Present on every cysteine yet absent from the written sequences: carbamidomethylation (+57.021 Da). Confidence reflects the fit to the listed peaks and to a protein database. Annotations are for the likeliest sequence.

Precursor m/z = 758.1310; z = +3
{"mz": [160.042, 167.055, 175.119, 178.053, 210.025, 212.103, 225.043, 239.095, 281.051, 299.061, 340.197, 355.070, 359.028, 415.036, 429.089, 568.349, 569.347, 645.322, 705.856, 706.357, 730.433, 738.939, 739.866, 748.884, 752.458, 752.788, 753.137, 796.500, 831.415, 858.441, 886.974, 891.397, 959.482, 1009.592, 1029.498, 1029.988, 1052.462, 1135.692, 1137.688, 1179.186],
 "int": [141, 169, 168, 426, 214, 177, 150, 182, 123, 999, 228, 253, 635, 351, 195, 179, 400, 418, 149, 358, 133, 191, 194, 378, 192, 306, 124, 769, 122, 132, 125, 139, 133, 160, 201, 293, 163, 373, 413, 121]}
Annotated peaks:
175.119,y1 +R
796.500,y7
1135.692,y10 +PNK
568.349,y10 2+
1009.592,b9
1137.688,b10 +K
569.347,b10 2+
738.939,b13 2+ +PNK
730.433,b13-NH3 2+
752.458,precursor-NH3 3+
340.197,int KPN
752.788,precursor-NH3 3+ isotope
ID: FGNPRKPVLKPNKPLILANR
Conf.: weak
Observed mass: 2271.371 Da

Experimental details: Species listed for the study: Homo sapiens and Mus musculus. Peptides were generated by digestion with trypsin. For these measurements the instrument was Q Exactive.